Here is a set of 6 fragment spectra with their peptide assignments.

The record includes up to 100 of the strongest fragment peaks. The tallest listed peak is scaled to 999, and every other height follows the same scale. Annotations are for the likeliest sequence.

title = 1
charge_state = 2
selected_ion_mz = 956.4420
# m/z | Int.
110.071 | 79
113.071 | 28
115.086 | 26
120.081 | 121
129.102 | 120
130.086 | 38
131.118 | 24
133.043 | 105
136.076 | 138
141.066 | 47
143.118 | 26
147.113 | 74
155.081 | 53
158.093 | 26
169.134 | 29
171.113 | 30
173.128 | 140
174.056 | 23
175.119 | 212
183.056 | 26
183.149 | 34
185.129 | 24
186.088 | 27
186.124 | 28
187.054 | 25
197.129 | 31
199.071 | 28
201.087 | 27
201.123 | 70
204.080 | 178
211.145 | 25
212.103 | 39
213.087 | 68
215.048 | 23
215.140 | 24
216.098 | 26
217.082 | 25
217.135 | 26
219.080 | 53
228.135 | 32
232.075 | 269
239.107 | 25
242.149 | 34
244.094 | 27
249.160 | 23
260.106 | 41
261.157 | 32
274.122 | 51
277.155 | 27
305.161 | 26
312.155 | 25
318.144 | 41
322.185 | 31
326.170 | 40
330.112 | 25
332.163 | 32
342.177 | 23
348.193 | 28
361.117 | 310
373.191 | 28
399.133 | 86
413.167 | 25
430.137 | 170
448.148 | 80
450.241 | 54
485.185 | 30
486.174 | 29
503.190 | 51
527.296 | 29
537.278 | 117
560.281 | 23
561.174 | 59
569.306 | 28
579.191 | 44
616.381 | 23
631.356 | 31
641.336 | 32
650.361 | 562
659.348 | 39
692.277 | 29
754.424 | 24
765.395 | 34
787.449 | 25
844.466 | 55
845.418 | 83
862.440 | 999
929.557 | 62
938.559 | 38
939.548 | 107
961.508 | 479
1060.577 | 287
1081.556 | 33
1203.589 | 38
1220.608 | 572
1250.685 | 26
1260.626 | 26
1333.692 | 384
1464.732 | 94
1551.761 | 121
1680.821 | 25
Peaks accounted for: y1 = 175.119, y2 = 322.185, y3 = 450.241, y4 = 537.278, y5 = 650.361, y6 = 765.395, y7 = 862.440, y8 = 961.508, y9 = 1060.577, y10 = 1220.608, y11 = 1333.692, y12 = 1464.732, y13 = 1551.761, y14 = 1680.821, b2 = 232.075, b3 = 361.117, b4 = 448.148, b5 = 579.191, b6 = 692.277, y1-NH3 = 158.093, y2-NH3 = 305.161, y7-NH3 = 845.418, y10-NH3 = 1203.589, b4-H2O = 430.137, b5-H2O = 561.174, a1 = 133.043, a2 = 204.080, int. VP-CO = 169.134, int. IS-CO = 173.128, int. VP = 197.129, int. ES-H2O = 199.071, int. AE = 201.087, int. IS = 201.123, int. PD = 213.087, int. SQ = 216.098, int. ES = 217.082, int. SM = 219.080, int. C[Carbamidomethyl]V = 260.106, int. LC[Carbamidomethyl] = 274.122, int. VPD = 312.155, int. PDI = 326.170, int. SML = 332.163, int. LC[Carbamidomethyl]V = 373.191, Imm-F = 120.081
Interpretation: C[Carbamidomethyl]AESMLC[Carbamidomethyl]VVPDISQFR
Confidence: 0.99
Cleavages seen: 14 of 15

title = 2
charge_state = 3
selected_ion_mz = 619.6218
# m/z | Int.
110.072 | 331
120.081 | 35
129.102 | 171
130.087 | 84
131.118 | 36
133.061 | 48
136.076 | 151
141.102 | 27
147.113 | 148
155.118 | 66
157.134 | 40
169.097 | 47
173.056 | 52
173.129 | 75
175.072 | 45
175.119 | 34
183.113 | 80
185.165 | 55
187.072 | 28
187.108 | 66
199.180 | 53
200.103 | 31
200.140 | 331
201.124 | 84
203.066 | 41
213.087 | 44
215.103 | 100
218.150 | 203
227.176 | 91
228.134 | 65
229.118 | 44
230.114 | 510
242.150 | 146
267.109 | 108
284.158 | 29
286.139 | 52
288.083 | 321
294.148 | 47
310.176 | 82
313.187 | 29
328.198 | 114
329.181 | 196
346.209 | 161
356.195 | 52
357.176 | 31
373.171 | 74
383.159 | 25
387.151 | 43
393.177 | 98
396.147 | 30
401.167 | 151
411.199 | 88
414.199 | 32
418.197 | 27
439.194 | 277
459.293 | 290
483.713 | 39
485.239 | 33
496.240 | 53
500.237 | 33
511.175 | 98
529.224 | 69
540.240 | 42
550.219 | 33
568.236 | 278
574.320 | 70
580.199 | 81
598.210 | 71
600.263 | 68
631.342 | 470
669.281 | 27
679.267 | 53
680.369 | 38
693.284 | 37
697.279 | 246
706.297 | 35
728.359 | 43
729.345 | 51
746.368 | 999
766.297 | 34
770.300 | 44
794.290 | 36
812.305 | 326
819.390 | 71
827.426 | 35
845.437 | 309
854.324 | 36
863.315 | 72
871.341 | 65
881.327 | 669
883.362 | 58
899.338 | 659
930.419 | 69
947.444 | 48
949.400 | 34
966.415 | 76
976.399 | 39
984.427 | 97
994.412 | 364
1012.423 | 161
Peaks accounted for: y1 = 147.113, y2 = 218.150, y3 = 346.209, y4 = 459.293, y5 = 574.320, y6 = 631.342, y7 = 746.368, y8 = 845.437, b2 = 203.066, b4 = 439.194, b5 = 568.236, b6 = 697.279, b7 = 812.305, b8 = 899.338, b9 = 1012.423, y1-H2O = 129.102, y1-NH3 = 130.087, y2-H2O = 200.140, y2-NH3 = 201.124, y3-H2O = 328.198, y3-NH3 = 329.181, y7-H2O = 728.359, y7-NH3 = 729.345, y8-H2O = 827.426, y15-NH3++ = 819.390, b6-H2O = 679.267, b7-H2O = 794.290, b8-H2O = 881.327, b9-H2O = 994.412, a2 = 175.072, a4 = 411.199, a5 = 540.240, a6 = 669.281, a8 = 871.341, a9 = 984.427, int. SV-H2O = 169.097, int. DG = 173.056, int. SV = 187.108, int. QA = 200.103, int. VD = 215.103, int. DL = 229.118, int. LQ = 242.150, int. HE = 267.109, int. GDL = 286.139, int. DGD = 288.083, int. LQA = 313.187, int. DLQ = 357.176, int. VDGD = 387.151, int. DGDL = 401.167, int. GDLQ = 414.199, int. HEED = 511.175, Imm-H = 110.072
Interpretation: DSVHEEDSLVDGDLQAK
Confidence: 0.99
Cleavages seen: 14 of 16

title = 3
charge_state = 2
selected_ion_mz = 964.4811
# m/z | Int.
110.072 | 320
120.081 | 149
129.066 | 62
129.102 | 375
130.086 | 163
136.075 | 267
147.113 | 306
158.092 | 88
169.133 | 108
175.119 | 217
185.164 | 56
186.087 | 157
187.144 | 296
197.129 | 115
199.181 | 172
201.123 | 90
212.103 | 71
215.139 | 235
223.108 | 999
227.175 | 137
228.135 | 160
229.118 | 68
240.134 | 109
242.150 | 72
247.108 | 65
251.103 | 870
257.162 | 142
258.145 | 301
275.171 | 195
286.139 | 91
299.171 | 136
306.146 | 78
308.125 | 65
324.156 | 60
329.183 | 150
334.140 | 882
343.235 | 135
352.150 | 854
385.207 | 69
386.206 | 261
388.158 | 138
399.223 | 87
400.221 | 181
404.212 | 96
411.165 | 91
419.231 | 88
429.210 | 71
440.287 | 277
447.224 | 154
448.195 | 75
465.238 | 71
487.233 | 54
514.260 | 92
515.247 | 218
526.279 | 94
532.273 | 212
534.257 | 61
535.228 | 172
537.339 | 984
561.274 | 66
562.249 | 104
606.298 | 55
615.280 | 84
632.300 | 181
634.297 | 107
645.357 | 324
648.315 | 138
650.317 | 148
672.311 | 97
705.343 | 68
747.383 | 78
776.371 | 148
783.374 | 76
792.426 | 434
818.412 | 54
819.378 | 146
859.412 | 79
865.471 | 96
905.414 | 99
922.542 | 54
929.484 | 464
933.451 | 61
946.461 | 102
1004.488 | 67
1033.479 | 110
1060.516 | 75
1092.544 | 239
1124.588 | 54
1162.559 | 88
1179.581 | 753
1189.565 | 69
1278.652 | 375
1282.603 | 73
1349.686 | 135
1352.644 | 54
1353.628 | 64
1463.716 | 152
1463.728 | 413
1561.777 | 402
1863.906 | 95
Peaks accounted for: y1 = 147.113, y2 = 275.171, y3 = 404.212, y4 = 532.273, y5 = 645.357, y6 = 792.426, y7 = 929.484, y8 = 1092.544, y9 = 1179.581, y10 = 1278.652, y11 = 1349.686, y12 = 1463.728, b2 = 251.103, b3 = 352.150, b4 = 465.238, b6 = 650.317, y1-H2O = 129.102, y1-NH3 = 130.086, y2-H2O = 257.162, y2-NH3 = 258.145, y3-H2O = 386.206, y4-H2O = 514.260, y4-NH3 = 515.247, y9-NH3 = 1162.559, b3-H2O = 334.140, b4-H2O = 447.224, b5-NH3 = 562.249, b6-H2O = 632.300, b8-H2O = 818.412, a2 = 223.108, a3 = 324.156, int. NA-CO = 158.092, int. NA = 186.087, int. TL-CO = 187.144, int. TL-H2O = 197.129, int. TL = 215.139, int. LN = 228.135, int. LQ = 242.150, int. LNA = 299.171, int. TLN = 329.183, int. TLNA = 400.221, int. YHF = 448.195, int. VSYH = 487.233, int. HFLQ = 526.279, int. SYHF = 535.228, Imm-H = 110.072, Imm-F = 120.081, Imm-Y = 136.075
Interpretation: SYTLNAVSYHFLQEQK
Confidence: 0.99
Cleavages seen: 14 of 15

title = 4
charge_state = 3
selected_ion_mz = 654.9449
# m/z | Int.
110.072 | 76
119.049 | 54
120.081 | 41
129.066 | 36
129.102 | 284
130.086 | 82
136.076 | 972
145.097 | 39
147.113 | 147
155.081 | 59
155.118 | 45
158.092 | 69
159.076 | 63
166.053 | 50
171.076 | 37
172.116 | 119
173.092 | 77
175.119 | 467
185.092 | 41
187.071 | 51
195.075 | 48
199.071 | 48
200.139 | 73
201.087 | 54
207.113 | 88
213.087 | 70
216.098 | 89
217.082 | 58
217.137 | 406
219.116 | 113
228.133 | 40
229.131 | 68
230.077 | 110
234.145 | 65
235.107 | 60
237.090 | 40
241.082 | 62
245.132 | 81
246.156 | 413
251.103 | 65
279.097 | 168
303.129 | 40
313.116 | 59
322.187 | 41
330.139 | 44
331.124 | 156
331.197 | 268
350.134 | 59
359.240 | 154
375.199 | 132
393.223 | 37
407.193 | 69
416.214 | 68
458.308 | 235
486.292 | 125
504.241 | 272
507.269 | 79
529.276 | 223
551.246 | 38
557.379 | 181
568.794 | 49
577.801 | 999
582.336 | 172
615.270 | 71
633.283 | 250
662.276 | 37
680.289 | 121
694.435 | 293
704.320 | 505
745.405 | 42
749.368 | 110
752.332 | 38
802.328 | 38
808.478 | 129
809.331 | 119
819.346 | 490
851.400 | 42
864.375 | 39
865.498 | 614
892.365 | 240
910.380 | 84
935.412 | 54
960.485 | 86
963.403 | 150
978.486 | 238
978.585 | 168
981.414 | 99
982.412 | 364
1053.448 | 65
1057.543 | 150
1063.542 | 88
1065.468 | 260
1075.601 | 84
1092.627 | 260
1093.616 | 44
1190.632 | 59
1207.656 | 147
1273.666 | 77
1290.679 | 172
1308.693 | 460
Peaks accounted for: y1 = 175.119, y2 = 246.156, y3 = 375.199, y4 = 504.241, y5 = 633.283, y6 = 704.320, y7 = 819.346, y8 = 982.412, y9 = 1053.448, b3 = 407.193, b5 = 551.246, b6 = 680.289, b7 = 809.331, b8 = 910.380, b9 = 981.414, y1-NH3 = 158.092, y2-NH3 = 229.131, y5-H2O = 615.270, y7-NH3 = 802.328, b6-H2O = 662.276, b8-H2O = 892.365, b9-H2O = 963.403, int. AYD = 350.134, Imm-Y = 136.076
Interpretation: KYDGSEETAYDAEEEAR
Confidence: 0.99
Cleavages seen: 13 of 16

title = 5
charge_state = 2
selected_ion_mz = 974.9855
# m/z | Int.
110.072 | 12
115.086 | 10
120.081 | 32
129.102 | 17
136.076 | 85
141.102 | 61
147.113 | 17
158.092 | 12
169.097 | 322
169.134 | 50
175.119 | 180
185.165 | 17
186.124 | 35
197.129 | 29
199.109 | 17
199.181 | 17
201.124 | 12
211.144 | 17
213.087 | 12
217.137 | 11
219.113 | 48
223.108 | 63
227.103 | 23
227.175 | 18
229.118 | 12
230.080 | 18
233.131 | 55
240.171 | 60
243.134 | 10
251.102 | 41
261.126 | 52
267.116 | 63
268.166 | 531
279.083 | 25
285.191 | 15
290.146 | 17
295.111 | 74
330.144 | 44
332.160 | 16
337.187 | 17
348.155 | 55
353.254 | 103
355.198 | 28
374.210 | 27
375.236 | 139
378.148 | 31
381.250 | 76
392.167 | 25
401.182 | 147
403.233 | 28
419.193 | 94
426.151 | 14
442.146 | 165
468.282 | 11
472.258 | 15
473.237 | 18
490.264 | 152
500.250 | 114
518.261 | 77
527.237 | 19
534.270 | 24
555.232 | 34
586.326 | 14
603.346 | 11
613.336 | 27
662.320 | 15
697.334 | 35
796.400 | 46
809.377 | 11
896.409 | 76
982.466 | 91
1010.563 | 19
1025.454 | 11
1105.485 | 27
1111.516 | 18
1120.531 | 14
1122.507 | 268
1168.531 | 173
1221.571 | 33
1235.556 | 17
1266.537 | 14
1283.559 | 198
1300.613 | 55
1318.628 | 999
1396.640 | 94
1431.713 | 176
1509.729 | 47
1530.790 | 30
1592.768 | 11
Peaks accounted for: y1 = 175.119, y3 = 375.236, y4 = 490.264, y7 = 809.377, y8 = 896.409, y9 = 1025.454, y10 = 1122.507, y11 = 1221.571, y12 = 1318.628, y13 = 1431.713, y14 = 1530.790, b2 = 251.102, b3 = 348.155, b4 = 419.193, b5 = 518.261, y1-NH3 = 158.092, y4-NH3 = 473.237, y10-NH3 = 1105.485, y12-H2O = 1300.613, b3-H2O = 330.144, b4-H2O = 401.182, b5-H2O = 500.250, b6-H2O = 613.336, a2 = 223.108, int. PA-CO = 141.102, int. PA = 169.097, int. PV-CO = 169.134, int. PV = 197.129, int. PE-CO = 199.109, int. SL = 201.124, int. IP = 211.144, int. PE = 227.103, int. PAV = 268.166, int. YPA = 332.160, int. PAVI = 381.250, Imm-F = 120.081, Imm-Y = 136.076
Interpretation: SYPAVIPVPESFGDDSLR
Confidence: 0.99
Cleavages seen: 13 of 17

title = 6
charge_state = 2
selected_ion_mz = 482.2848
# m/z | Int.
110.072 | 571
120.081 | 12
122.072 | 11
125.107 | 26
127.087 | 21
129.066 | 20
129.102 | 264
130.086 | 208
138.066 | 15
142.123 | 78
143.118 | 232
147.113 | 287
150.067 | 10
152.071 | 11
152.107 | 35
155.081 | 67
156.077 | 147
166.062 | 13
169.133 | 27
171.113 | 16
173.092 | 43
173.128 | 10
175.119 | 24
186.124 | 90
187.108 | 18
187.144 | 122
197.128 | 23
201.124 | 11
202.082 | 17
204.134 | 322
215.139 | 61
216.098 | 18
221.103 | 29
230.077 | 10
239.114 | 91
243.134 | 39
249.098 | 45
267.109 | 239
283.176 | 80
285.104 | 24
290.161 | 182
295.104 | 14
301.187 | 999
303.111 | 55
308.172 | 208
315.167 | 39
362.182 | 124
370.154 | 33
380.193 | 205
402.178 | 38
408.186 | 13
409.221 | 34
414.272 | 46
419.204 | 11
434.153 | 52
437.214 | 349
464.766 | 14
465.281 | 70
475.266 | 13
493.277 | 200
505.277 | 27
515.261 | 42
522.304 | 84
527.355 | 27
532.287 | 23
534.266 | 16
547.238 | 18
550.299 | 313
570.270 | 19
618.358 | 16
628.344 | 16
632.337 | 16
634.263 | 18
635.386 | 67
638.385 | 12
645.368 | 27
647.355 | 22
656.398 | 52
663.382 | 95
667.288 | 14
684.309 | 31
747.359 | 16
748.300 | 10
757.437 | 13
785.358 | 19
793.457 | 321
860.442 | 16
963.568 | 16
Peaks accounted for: y1 = 147.113, y2 = 204.134, y3 = 301.187, y4 = 414.272, y5 = 527.355, y6 = 656.398, y7 = 793.457, b2 = 171.113, b3 = 308.172, b4 = 437.214, b5 = 550.299, b6 = 663.382, y1-H2O = 129.102, y1-NH3 = 130.086, y2-H2O = 186.124, y2-NH3 = 187.108, y3-H2O = 283.176, y6-H2O = 638.385, b3-H2O = 290.161, b4-H2O = 419.204, b5-H2O = 532.287, b6-H2O = 645.368, a2 = 143.118, a4 = 409.221, a5 = 522.304, a6 = 635.386, precursor = 963.568, int. PG-CO = 127.087, int. PG = 155.081, int. EL-CO = 215.139, int. HE-CO = 239.114, int. EL = 243.134, int. HE-H2O = 249.098, int. HE = 267.109, int. IHE-H2O = 362.182, int. IHE = 380.193, int. IHEL = 493.277, Imm-H = 110.072
Interpretation: GIHELIPGK
Confidence: 0.99
Cleavages seen: 7 of 8

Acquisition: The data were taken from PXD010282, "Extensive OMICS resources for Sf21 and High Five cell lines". Species listed for the study: Spodoptera frugiperda and Trichoplusia ni. Proteolytic enzyme: trypsin. The peak lists were processed by MaxQuant, which moves fragments of known charge to their 1+ m/z.